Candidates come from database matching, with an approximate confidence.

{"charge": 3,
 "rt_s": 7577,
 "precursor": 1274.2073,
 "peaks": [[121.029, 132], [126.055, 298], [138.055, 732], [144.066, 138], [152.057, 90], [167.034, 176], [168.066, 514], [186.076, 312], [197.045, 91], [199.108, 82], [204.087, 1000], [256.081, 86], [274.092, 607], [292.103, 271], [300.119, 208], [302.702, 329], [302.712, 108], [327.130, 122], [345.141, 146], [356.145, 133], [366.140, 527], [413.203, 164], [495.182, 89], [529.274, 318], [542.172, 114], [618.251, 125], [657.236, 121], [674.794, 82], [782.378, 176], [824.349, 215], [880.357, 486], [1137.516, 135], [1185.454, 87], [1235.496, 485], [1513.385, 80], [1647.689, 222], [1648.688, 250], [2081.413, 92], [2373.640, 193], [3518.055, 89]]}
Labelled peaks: y4 529.274; y7 880.357; y10 1235.496; y10 2+ 618.251; y11 2+ 674.794; y14 1647.689; y14 2+ 824.349; b3 345.141; y7-H3PO4 782.378; y10-H3PO4 1137.516; b3-H2O 327.130; b11-NH3 1185.454; int. PSD 300.119; int. PEE 356.145; int. PSDL 413.203; y14 13C 1648.688
Top hit: ESQPS(ph)PPAQEAGYSTLAQSYPSDLPEEPSS(ph)PQER at M+1 0.35; alternatively ESQPS(ph)PPAQEAGYSTLAQSYPSDLPEEPS(ph)SPQER at M+1 0.05; alternatively ESQPSPPAQEAGYSTLAQS(ph)YPSDLPEEPSS(ph)PQER at M+1 0.05
Measured neutral mass: 3819.600 Da (M+1 peak)

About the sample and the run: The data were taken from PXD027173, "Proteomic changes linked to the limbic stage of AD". Biological source: Homo sapiens. The proteins had been digested by trypsin. MS/MS on Q Exactive HF, fragmentation by HCD.